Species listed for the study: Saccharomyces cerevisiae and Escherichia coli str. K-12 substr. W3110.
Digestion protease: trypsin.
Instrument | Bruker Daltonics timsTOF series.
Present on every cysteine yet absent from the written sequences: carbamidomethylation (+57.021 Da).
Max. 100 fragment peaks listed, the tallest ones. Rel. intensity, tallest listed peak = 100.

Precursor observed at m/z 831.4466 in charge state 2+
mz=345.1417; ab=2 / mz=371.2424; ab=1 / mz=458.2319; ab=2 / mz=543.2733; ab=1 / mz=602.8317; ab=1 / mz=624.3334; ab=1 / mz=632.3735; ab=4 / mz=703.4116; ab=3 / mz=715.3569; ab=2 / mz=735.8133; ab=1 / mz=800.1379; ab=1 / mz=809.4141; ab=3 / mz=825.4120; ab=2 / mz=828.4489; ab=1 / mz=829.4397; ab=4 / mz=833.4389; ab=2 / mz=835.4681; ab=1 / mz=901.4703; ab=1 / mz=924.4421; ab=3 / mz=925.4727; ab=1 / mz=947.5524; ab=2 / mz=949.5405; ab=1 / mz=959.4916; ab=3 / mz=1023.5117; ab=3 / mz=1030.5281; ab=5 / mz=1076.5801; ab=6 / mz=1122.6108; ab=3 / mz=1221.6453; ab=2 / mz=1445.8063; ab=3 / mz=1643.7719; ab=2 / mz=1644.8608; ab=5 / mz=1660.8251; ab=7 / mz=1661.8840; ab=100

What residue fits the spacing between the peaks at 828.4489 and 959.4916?
The residue mass of methionine (M) is 131.0405, which matches the gap of 131.0427.

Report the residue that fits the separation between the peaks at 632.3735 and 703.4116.
That is a gap of 71.0381, so it matches alanine (A) (residue mass 71.0371).

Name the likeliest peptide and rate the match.
SEQLKEIMAPLFQK
Estimated confidence: firm, 99%

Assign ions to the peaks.
632.3735 → y5
703.4116 → y6
947.5524 → y8
1076.5801 → y9
602.8317 → y10(2+)
1445.8063 → y12
345.1417 → b3
458.2319 → b4
715.3569 → b6
828.4489 → b7
959.4916 → b8
1030.5281 → b9

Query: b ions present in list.
b3, b4, b6, b7, b8 and b9.

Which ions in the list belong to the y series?
y5, y6, y8, y9, y10 and y12.